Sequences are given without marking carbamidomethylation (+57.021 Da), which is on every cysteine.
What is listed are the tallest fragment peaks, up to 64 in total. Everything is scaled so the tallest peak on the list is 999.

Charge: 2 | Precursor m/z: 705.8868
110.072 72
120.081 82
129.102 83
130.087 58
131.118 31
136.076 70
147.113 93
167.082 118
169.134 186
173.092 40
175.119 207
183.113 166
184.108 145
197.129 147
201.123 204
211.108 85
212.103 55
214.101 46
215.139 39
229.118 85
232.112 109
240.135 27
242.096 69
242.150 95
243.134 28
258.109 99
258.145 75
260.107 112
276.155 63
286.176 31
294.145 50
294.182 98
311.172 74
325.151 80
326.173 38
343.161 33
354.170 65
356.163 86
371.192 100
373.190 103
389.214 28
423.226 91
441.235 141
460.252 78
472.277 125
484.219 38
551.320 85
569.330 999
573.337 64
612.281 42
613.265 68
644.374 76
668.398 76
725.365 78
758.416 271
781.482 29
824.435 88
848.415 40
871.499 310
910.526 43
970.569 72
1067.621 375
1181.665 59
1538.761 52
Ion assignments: 147.113: y1 +K; 276.155: y2 +E; 472.277: y4 +PV; 569.330: y5 +P; 668.398: y6 +V; 781.482: y7 +L; 910.526: y8 +E; 260.107: b2 +QM; 373.190: b3 +L; 129.102: y1-18; 130.087: y1-17; 258.145: y2-18; 551.320: y5-18; 242.096: b2-18; 356.163: b3-17; 484.219: b4-17; 612.281: b5-18; 613.265: b5-17; 725.365: b6-18; 824.435: b7-18; 232.112: a2; 294.182: int. VPP; 326.173: int. PVE; 371.192: int. LQE; 423.226: int. PPVE
ID: QMLQELVPPVEK (confident)
PTMs: none; Molecular formula: C63H107N15O19S; Bond coverage: 9 of 11; Observed mass: 1409.759 Da; Order not shown by the fragments: Q1-M2, P9-V10

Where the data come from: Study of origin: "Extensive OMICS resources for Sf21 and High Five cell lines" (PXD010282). Species listed for the study: Spodoptera frugiperda and Trichoplusia ni. Conditions of this sample: strain: Sf21; material: cells; extract: tryptic peptides, high pH reversed-phase prefractionated; method: MaxQuant Andromeda peak list, HCD FTMS. Digestion enzyme: trypsin. Where isotope peaks gave a fragment's charge, it was converted to its singly charged m/z.